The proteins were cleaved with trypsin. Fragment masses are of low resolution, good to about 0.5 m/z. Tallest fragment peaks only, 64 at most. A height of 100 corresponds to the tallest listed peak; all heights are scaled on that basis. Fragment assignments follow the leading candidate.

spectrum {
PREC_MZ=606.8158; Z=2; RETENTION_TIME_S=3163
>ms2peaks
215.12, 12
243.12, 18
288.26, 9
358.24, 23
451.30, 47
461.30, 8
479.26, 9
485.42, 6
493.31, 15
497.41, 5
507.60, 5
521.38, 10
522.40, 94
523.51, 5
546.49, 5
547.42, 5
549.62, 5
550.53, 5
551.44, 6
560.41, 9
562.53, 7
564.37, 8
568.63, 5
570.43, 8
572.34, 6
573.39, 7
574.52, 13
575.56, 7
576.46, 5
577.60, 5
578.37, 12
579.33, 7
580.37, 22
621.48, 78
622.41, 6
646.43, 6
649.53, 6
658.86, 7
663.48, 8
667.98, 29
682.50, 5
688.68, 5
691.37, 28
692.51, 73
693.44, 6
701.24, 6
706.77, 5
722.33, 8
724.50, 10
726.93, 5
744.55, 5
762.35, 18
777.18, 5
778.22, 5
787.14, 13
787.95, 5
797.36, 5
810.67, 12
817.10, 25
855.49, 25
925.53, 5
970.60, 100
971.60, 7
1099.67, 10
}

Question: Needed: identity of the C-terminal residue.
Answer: Arginine [R].

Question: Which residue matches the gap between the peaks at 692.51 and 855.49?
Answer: A residue mass of 163.06, that of tyrosine (Y), matches the observed gap of 162.98.

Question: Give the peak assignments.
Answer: y2 +LR (288.26), y3 +Y (451.30), y5 +LQ (692.51), y6 +Y (855.49), y7 +D (970.60), b2 +EI (243.12), b3 +D (358.24), b4 +Y (521.38), b6 +LQ (762.35), b7 +Y (925.53), b6-H2O (744.55), a2 (215.12), a4 (493.31), y5 iso1 (693.44), y7 iso1 (971.60)

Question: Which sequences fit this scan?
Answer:
1. EIDYLQYLR, 0.98

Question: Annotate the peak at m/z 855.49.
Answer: m/z 855.49 is labelled y6, which refers to the last 6 residues (YLQYLR), charge 1+.

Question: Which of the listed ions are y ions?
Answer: y2, y3, y5, y6 and y7.

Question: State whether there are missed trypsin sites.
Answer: No.

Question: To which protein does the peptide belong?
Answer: Olfactomedin-like protein 1 (Olfml1, Q66H86, Rattus norvegicus), residues 98 to 106 (not unique: other genes encoding it, 1).